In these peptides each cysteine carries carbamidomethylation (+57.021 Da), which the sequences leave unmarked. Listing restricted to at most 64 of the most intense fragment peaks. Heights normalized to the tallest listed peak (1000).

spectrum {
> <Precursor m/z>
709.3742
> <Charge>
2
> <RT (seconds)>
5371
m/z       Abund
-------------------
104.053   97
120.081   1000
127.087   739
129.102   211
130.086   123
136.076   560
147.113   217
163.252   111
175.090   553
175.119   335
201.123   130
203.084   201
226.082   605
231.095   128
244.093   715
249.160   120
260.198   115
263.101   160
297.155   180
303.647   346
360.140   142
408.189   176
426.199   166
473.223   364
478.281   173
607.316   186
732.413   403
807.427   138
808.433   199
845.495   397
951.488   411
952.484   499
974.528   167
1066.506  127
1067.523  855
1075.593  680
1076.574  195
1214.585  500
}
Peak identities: 129.102 -> y1-18, 130.086 -> y1-17, 147.113 -> y1, 226.082 -> b2-18, 244.093 -> b2, 260.198 -> y2, 360.140 -> int. TEE, 426.199 -> b4-18, 473.223 -> int. EITE, 732.413 -> y6, 845.495 -> y7, 974.528 -> y8, 1075.593 -> y9
Suggested sequence: ENVTEITEEILK
Estimated confidence: almost certain
Modifications: none
Chemical formula: C61H104N14O24
Monoisotopic mass: 1416.7348 Da
Mass error: -0.7 ppm
Intensity explained: 35%
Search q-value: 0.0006
Organism: Streptococcus mutans

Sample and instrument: Origin (species): Streptococcus mutans serotype C. Recorded for this sample: material: cytoplasmic membrane; medium: Terleckyj defined medium; genotype: sfp deletion. Cleaved with trypsin. The mass spectrometer used for acquisition was Q Exactive HF.